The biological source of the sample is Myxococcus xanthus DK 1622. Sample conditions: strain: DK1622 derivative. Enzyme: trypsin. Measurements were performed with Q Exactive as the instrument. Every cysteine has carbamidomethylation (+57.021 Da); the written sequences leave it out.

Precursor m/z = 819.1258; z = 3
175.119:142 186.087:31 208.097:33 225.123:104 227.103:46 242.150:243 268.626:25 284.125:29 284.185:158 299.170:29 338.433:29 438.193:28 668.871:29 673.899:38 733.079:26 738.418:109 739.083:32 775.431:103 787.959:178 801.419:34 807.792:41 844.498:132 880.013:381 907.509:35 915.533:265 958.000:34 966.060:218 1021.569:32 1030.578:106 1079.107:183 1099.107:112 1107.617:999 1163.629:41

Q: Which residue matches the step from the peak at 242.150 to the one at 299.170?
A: Gap 57.020: glycine (G), residue mass 57.021.

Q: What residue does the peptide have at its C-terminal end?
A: Arginine (R).

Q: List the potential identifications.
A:
1) LQGPETAAIVEYIKSLRTPNVR (secure, 99%)

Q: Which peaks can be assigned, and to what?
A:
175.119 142 y1+
186.087 31 int(QG)
208.097 33 unassigned
225.123 104 b2-NH3+
227.103 46 int(PE)
242.150 243 b2+
268.626 25 unassigned
284.125 29 int(GPE)
284.185 158 unassigned
299.170 29 b3+
338.433 29 unassigned
438.193 28 unassigned
668.871 29 unassigned
673.899 38 y11++
733.079 26 unassigned
738.418 109 y12++
739.083 32 unassigned
775.431 103 unassigned
787.959 178 y13++
801.419 34 unassigned
807.792 41 unassigned
844.498 132 y14++
880.013 381 y15++
907.509 35 unassigned
915.533 265 y16++
958.000 34 unassigned
966.060 218 y17++
1021.569 32 y18-H2O++
1030.578 106 y18++
1079.107 183 y19++
1099.107 112 y20-NH3++
1107.617 999 y20++
1163.629 41 unassigned

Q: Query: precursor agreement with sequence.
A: We calculate m/z 819.1271, so the error is -1.6 ppm.